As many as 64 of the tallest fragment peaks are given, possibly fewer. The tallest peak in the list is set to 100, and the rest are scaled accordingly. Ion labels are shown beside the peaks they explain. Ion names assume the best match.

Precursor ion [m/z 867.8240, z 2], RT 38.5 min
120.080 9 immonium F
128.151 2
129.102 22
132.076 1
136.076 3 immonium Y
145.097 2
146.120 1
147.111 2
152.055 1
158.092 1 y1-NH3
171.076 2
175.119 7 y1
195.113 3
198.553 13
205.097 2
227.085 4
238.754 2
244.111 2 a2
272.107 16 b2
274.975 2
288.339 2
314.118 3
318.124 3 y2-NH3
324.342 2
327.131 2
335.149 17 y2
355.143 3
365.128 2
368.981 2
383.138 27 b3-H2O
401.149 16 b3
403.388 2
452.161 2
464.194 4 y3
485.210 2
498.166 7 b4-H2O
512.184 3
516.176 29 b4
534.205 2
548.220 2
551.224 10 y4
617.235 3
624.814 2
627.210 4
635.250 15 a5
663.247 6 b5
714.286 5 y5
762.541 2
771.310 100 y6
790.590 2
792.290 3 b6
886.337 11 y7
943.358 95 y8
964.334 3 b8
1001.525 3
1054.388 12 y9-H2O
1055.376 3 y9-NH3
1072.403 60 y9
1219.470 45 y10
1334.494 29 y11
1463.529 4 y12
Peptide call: C(pyrocam)KEDFEGDGYSEC(cam)R (prob. 0.75)
Measured neutral mass: 1733.633 Da

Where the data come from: Taxonomy: Schistosoma mansoni. Recorded for this sample: material: esophageal fragment; time: adult, 45 days after mouse infection. Protease for the digest: trypsin.